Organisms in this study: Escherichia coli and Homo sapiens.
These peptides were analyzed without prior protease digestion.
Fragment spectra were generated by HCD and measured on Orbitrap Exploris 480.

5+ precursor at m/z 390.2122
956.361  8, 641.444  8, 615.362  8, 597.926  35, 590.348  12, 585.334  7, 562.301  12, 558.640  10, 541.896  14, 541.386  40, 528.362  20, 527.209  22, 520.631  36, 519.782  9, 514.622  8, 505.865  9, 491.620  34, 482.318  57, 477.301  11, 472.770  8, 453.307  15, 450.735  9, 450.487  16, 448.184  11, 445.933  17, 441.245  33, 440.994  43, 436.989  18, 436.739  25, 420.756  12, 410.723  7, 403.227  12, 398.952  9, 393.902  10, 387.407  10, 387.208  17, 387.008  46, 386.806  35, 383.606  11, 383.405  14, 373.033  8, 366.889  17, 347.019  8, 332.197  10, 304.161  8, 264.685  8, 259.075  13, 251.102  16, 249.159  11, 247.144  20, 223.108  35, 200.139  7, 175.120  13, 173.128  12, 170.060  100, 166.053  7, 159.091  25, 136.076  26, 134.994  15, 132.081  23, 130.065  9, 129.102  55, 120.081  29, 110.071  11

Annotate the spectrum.
175.120: y1 +R, 304.161: y2 +E, 585.334: y5 +PAL, 420.756: y7^2+ +VR, 477.301: y8^2+ +L, 590.348: y10^2+ +PE, 393.902: y10^3+, 445.933: y11^3+ +R, 491.620: y12^3+ +H, 520.631: y13^3+ +S, 558.640: y14^3+ +N, 386.806: precursor-NH3^5+, 110.071: Imm-H, 159.091: Imm-W, 387.008: precursor-NH3^5+ M+1, 387.208: precursor-NH3^5+ M+2, 387.407: precursor-NH3^5+ M+3

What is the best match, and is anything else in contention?
WSNSHRPELVRPALER
Estimated probability: 0.99
Other candidates: none

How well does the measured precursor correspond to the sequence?
The calculated value is m/z 390.2120, and the resulting error is +0.6 ppm.

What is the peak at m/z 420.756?
At m/z 420.756: y7^2+, corresponding to the last 7 residues (VRPALER), charge 2+.

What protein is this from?
Aldo-keto reductase family 1 member C2 (AKR1C2, P52895, Homo sapiens), residues 86 to 101.